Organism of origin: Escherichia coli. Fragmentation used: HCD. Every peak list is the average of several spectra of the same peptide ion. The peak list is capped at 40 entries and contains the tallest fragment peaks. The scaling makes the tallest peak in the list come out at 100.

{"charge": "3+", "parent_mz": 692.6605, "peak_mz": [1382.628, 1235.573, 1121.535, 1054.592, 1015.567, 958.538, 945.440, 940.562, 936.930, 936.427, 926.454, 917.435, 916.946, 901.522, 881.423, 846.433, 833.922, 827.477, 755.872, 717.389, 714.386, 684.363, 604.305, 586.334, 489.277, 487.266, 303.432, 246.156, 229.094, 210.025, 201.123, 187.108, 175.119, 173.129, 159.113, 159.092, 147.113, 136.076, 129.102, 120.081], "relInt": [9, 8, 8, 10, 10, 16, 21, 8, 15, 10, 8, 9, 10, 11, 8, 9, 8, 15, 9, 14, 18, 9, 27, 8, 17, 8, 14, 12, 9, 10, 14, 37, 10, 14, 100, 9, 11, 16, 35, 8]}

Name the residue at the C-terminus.
Arginine, written R.

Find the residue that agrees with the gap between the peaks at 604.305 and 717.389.
Between the peaks lies a gap of 113.084, matching leucine or isoleucine (L/I), for which the residue mass is 113.084.

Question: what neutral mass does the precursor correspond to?
A neutral mass of 2074.960 Da follows from (m/z − 1.00728) × 3.

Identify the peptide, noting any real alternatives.
SVESYKFNGW(diox)ELDINSR (firm)

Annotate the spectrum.
175.119	y1
489.277	y4
604.305	y5
717.389	y6
846.433	y7
1121.535	y9
1235.573	y10
1382.628	y11
755.872	y12^2
945.440	y15^2
187.108	b2
936.427	y15-H2O^2
936.930	y15-NH3^2
159.113	a2
120.081	imm F
136.076	imm Y
159.092	imm W

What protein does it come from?
Aerobic respiration control protein ArcA (arcA, P0A9Q1), residues 133 to 149.

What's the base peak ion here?
m/z 159.113 corresponds to a2, i.e. the first 2 residues (SV), charge 1+, minus CO.

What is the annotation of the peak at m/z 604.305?
Ion: y5. m/z: 604.305. Corresponds to the last 5 residues (DINSR), charge 1+.

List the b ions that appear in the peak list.
b2.